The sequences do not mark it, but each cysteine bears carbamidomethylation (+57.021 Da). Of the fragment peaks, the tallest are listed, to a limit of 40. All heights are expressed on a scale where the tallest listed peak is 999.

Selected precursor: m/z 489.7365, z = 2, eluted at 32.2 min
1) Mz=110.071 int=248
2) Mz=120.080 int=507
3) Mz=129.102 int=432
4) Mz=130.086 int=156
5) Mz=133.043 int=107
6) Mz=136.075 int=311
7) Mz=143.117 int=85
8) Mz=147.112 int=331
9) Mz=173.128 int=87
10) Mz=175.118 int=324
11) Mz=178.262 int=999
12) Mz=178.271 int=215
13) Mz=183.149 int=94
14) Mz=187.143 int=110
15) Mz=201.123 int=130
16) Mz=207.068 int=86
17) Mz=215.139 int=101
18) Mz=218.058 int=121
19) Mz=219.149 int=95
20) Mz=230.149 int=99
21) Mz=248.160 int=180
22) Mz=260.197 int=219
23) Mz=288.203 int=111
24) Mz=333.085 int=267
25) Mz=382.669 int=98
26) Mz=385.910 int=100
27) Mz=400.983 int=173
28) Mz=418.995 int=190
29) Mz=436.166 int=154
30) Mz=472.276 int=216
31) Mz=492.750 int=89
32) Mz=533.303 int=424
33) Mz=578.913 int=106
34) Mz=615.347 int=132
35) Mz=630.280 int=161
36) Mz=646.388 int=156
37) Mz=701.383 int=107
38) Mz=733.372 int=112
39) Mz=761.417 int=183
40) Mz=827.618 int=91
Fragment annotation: 133.043 is a1; 175.118 is y1; 218.058 is b2; 288.203 is y2; 333.085 is b3; 533.303 is y5; 646.388 is y6; 761.417 is y7
Candidate: CGDISSALR
Conf.: 99%
Mods: only the fixed ones
Formula: C38H67N13O15S
Calculated monoisotopic mass: 977.4600 Da
Share of listed intensity explained: 21%
Bond coverage: 5 of 8
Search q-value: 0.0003
Protein match: Ribonuclease inhibitor (RNH1, A0A096N7M0)
Location: 40-48
Order not fixed by the main ion series: C1-G2, S5-A7

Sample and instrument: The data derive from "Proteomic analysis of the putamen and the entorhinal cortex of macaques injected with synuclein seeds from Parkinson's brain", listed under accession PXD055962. The digesting enzyme was trypsin. Mass spectrometer: Orbitrap Fusion Lumos. Fragmentation method: HCD.